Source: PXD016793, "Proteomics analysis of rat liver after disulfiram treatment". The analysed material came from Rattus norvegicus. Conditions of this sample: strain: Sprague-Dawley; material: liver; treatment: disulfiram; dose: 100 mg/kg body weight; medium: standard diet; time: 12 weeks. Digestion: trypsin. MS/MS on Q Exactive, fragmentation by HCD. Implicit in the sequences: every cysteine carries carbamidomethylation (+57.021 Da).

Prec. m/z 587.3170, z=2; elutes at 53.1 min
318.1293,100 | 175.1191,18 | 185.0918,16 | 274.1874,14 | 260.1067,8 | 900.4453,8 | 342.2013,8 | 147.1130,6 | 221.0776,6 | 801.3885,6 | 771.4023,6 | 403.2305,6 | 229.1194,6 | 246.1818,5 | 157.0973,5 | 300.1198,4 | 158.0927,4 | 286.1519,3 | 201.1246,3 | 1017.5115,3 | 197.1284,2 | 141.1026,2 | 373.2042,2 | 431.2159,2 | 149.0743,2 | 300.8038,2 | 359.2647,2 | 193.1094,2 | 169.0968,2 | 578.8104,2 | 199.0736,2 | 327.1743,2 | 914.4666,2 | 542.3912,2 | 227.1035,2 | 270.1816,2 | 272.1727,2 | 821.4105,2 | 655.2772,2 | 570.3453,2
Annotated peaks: y1 = 175.12, y2 = 274.19, y3 = 403.23, y9 = 1017.51, b2 = 286.15, b7 = 771.40, b8 = 900.45, y1-NH3 = 158.09
Best match: RELGSLDEVR
Posterior probability: 99%
Modifications: none; Molecular formula: C48H84N16O18; Monoisotopic mass: 1172.6149 Da; Cleavages seen: 5 of 9; Species: Rattus norvegicus